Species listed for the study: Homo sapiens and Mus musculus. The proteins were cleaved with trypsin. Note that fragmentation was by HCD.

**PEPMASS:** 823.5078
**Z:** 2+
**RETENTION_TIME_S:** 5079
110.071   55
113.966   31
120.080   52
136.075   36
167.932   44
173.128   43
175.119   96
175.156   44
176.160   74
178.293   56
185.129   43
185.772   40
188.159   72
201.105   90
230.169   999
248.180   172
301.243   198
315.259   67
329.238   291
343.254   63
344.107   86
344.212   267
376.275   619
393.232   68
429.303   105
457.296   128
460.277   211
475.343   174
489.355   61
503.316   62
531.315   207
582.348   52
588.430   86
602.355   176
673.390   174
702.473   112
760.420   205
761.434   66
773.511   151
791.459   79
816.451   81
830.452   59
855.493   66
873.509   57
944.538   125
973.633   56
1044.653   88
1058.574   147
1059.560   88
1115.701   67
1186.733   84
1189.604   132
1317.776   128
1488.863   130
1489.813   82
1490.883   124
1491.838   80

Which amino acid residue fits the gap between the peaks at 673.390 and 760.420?
Gap: 87.030 | Match: serine (S) | Residue mass: 87.032

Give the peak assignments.
- whole tag, 230.169
- y1, 376.275
- b1, 329.238
- b2, 460.277
- b3, 531.315
- b6, 760.420
- a1, 301.243
- b4, 602.355
- b5, 673.390
- y2, 475.343
- y5, 773.511
- b9, 1058.574
- y11, 1317.776
- b8, 944.538
- y4, 702.473
- y8, 1044.653
- y3, 588.430
- y10, 1186.733
- y9, 1115.701
- b7-H2O, 855.493
- a3, 503.316
- b7, 873.509
- y7, 973.633
- IA internal, 185.129

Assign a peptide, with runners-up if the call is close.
{"(+229.16)-VMAAASIANIVK(+229.16)": "high"}

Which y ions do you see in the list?
y1, y2, y3, y4, y5, y7, y8, y9, y10 and y11.

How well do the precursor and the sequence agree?
Calc. m/z 823.5074, error +0.5 ppm.